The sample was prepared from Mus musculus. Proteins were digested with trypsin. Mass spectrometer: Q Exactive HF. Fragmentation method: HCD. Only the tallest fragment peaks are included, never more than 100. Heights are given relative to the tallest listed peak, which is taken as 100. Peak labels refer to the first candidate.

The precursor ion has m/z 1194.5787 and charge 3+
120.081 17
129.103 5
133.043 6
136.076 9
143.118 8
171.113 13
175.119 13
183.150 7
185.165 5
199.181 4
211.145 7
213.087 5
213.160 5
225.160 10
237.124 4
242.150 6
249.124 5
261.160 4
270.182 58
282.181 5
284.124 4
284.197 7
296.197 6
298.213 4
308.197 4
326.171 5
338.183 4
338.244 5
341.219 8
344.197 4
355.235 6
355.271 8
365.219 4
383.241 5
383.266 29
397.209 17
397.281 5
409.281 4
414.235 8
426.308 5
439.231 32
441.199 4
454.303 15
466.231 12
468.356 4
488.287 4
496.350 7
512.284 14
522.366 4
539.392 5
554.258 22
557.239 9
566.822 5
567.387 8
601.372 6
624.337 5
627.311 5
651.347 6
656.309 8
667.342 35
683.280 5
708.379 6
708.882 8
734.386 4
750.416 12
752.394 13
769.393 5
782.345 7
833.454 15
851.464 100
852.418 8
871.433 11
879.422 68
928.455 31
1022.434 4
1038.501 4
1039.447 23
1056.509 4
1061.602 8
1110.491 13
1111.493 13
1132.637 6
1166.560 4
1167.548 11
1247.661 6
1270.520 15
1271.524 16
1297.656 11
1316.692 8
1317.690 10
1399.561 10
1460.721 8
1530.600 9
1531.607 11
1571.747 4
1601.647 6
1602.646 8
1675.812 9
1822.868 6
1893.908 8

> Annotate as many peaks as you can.
y1 +R: 175.12
y2 +Y: 338.18
y3 +T: 439.23
y4 +D: 554.26
y5 +I: 667.34
y7 +PD: 879.42
y8 +C(cam): 1039.45
y9 +A: 1110.49
y10 +C(cam): 1270.52
y11 +E: 1399.56
y12 +M: 1530.60
y13 +A: 1601.65
b7: 624.34
b8 +Q: 752.39
b9 +V: 851.46
b11 +PL: 1061.60
b12 +A: 1132.64
b13 +D: 1247.66
y8-NH3: 1022.43
b8-H2O: 734.39
b9-H2O: 833.45
a2: 171.11
internal PL-CO: 183.15
internal VL-CO: 185.17
internal PL: 211.15
internal PD: 213.09
internal VL: 213.16
internal TF: 249.12
internal FL: 261.16
internal PLA: 282.18
internal PPL: 308.20
internal PDI: 326.17
internal PPLG: 365.22
internal PLAD: 397.21
internal PDID: 441.20
internal PLADC(cam): 557.24
internal PLADC(cam)V: 656.31
imm F: 120.08
imm C(cam): 133.04
imm Y: 136.08
y9 13C: 1111.49
y10 13C: 1271.52
y12 13C: 1531.61
y13 13C: 1602.65

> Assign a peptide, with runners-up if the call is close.
TPPLGSAQVPLADC(cam)VLTFLAMEC(cam)AC(cam)PDIDTYR (probable, 90%)